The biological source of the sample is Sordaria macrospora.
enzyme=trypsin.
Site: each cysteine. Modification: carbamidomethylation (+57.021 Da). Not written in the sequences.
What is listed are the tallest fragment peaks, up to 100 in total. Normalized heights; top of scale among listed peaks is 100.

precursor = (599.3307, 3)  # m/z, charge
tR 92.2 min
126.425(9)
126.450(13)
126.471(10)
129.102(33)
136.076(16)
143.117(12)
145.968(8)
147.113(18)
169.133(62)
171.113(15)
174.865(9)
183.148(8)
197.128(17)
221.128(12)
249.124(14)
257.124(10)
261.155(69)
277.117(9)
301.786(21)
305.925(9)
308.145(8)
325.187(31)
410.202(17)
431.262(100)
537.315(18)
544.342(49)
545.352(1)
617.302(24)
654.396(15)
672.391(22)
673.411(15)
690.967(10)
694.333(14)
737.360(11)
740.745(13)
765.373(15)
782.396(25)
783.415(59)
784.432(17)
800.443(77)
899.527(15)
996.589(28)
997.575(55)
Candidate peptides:
1. LGFTFSFPVQQLGINK 0.99
PTMs: none
Formula: C86H130N20O22
Calculated monoisotopic mass: 1794.9669 Da
Precursor error: +1.9 ppm
Intensity explained: 41%
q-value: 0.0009
Source protein: glucokinase (SMACR_01265, A0A8S8ZXR2)
Taxon: Sordaria macrospora
Order not fixed by the main ion series: L1-G2, F3-F7, V9-Q10, G13-I14
Ions assigned: y1-H2O = 129.10, a2 = 143.12, y1 = 147.11, b2 = 171.11, y2 = 261.16, PVQ internal = 325.19, y4 = 431.26, y5 = 544.34, y6 = 672.39, b7-H2O = 782.40, y8 = 899.53, y9 = 996.59